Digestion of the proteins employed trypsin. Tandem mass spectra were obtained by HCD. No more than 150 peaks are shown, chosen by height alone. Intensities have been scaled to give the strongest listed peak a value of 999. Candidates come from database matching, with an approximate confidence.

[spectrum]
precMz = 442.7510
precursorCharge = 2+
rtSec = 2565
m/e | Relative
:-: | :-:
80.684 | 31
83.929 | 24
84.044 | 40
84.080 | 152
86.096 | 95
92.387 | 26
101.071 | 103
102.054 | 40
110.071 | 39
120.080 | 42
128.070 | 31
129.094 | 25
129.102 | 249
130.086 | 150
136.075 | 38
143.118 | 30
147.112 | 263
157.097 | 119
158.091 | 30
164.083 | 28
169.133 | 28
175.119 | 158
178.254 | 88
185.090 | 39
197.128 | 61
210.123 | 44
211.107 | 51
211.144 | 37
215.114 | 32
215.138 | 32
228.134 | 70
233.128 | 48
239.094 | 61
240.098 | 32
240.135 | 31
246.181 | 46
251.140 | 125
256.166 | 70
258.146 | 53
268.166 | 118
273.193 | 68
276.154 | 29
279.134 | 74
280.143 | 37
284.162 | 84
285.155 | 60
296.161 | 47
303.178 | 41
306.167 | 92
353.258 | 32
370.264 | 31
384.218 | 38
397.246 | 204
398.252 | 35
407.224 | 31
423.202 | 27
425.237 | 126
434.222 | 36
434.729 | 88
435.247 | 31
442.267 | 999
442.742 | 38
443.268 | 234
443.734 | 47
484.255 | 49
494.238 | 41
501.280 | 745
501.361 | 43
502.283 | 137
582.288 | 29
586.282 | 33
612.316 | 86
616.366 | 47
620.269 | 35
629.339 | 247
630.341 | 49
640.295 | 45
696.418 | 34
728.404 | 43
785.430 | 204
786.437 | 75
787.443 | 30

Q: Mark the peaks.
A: 175.119 is y1, 303.178 is y2, 501.280 is y4, 251.140 is y4^2, 629.339 is y5, 728.404 is y6, 785.430 is y7, 157.097 is b2, 256.166 is b3, 384.218 is b4, 158.091 is y1-NH3, 484.255 is y4-NH3, 612.316 is y5-NH3, 306.167 is y5-H2O^2, 129.102 is a2, 228.134 is internal-VQ, 285.155 is internal-GVQ, 84.044 is Q-NH3 immonium, 101.071 is Q immonium, 502.283 is y4 M+1, 630.341 is y5 M+1, 786.437 is y7 M+1, 787.443 is y7 M+2

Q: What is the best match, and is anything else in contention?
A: VGVQPTQR 0.99